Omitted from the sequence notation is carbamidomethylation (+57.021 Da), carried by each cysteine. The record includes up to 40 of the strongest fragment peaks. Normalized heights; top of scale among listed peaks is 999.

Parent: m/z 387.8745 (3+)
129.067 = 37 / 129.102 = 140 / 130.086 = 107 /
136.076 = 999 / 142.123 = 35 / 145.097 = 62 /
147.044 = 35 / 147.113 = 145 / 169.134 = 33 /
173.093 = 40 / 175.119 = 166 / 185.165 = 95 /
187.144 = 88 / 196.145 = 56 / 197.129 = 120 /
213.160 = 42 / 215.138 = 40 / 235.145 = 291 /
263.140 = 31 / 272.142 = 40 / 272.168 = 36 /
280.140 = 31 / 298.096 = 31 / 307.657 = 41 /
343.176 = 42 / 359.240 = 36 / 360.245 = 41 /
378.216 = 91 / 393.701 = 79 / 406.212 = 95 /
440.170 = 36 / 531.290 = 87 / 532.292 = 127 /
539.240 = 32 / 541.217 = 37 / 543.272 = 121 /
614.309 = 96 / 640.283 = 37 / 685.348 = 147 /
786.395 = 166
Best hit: YVLTAAHCVK
Confidence: 99%
Modifications: only the fixed ones
Molecular formula: C52H84N14O14S
Error: +0.4 ppm
Share of listed intensity explained: 78%
Neutral mass: 1160.602 Da
Stretches of unproven order: Y1-V2, C8-V9
Ions assigned: y1-18 = 129.102, y1-17 = 130.086, imm. Y = 136.076, int TA-28 = 145.097, y1 = 147.113, int TA = 173.093, int VL-28 = 185.165, int LT-28 = 187.144, int LT-18 = 197.129, int VL = 213.160, int LT = 215.138, a2 = 235.145, b2 = 263.140, y4^2 = 272.142, int AAH = 280.140, int HC = 298.096, y5^2 = 307.657, y6^2 = 343.176, y7^2 = 393.701, y3 = 406.212, int AAHC = 440.170, y4 = 543.272, y5 = 614.309, y6 = 685.348, y7 = 786.395

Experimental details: Sampled organism(s): Bombyx mori. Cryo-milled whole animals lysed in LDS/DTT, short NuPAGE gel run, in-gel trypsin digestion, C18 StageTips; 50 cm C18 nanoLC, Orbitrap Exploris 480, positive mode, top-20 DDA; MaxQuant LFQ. Digestion enzyme: trypsin. The peptide ions were fragmented by HCD; the mass spectrometer was Orbitrap Exploris 480.